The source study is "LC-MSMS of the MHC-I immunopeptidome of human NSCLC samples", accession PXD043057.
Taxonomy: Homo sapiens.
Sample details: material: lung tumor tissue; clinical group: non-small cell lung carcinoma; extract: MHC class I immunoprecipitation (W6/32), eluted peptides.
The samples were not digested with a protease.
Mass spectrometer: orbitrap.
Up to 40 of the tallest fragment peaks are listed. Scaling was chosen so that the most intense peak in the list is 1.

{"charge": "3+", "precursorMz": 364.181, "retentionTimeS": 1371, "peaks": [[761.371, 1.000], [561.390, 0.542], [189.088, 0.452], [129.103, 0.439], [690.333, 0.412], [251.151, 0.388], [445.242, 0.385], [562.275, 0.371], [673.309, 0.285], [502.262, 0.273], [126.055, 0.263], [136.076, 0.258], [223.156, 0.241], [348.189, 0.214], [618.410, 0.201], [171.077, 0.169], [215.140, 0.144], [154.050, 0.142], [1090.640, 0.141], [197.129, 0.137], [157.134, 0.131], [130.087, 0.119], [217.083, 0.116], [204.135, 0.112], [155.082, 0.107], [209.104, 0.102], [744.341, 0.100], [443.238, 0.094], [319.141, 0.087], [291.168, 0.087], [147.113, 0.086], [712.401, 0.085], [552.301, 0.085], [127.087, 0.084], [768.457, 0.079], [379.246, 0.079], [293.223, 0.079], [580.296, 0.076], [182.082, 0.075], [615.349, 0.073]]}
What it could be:
#1 SEIAQSRHY, very strong, 99%
Modified residues: none
Molecular formula: C46H71N15O16
Calculated mass: 1089.5203 Da
Protein's organism: Homo sapiens
Observed mass: 1089.521 Da
Order taken from the database: S1-E2, S6-R7
Marked peaks: [(761.371, "y6"), (189.088, "a2"), (690.333, "y5"), (562.275, "y4"), (673.309, "y5-NH3"), (136.076, "Y immonium"), (217.083, "b2"), (744.341, "y6-NH3"), (443.238, "int AQSR"), (319.141, "y2"), (182.082, "y1")]
Another precursor seems to contribute: HLKPLGPGSGK (3+, m/z 364.22): y1 147.113, y2 204.135, b2 251.151, y3 291.168, y4 348.189, b3 379.246, y5 445.242, y6 502.262, y7 615.349, y8 712.401